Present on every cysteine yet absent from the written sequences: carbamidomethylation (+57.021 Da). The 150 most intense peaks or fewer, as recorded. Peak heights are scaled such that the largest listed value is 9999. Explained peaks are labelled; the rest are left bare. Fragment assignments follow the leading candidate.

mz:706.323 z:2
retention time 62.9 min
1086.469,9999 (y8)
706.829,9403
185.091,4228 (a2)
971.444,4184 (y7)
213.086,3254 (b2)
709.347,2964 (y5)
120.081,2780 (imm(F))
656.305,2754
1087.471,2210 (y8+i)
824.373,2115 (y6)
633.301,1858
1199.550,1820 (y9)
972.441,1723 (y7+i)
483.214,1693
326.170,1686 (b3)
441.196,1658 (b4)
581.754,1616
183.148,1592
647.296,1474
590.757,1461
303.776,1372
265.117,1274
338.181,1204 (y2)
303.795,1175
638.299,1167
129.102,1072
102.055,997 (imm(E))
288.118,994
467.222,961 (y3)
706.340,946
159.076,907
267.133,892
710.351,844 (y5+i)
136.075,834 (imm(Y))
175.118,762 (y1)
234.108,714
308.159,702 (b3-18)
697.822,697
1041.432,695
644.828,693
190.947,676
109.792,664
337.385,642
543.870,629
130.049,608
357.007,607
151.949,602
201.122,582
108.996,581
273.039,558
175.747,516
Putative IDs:
- DPIDFDLEEYR | 0.99
Mods: none
Calculated mass: 1410.6303 Da
Share of listed intensity explained: 52%
Protein match: Cytosolic non-specific dipeptidase-like isoform X1 (LOC116307316, A0A6P8J1E9)
Position in protein: 280-290
Measured neutral mass: 1410.631 Da
Cleavage: one end was not made by the enzyme
Order taken from the database: D1-P2, L7-E8

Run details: The sample derives from Actinia fragacea. Sample details: extract: SDT buffer protein extract, trypsin digest. Protease for the digest: trypsin. Instrument and fragmentation method: Q Exactive HF, HCD.